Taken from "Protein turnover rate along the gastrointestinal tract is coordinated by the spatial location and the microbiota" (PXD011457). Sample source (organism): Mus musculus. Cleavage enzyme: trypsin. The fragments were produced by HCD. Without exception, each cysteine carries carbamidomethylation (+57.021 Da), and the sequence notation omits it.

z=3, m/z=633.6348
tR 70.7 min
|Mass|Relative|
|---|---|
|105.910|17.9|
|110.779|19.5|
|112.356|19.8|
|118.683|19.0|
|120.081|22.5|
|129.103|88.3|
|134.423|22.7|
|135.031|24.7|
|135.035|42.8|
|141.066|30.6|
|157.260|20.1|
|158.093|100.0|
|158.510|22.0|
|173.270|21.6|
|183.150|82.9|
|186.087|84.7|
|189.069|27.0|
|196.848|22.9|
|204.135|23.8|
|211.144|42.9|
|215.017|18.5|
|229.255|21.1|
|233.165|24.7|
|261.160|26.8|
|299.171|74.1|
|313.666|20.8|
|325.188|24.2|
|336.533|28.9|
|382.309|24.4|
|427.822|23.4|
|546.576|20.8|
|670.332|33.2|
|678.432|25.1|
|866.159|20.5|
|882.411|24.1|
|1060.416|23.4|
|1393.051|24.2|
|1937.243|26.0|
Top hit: NALANPLYCPDYRM[Oxidation]GK - 0.90
Monoisotopic mass: 1897.8815 Da
Precursor error: +0.6 ppm
Share of listed intensity explained: 36%
Taxon: Mus musculus
What each peak is: 129.103: y1-H2O, 158.093: a2, 186.087: b2, 204.135: y2, 299.171: b3, 325.188: internal NPL, 670.332: y5, 882.411: y7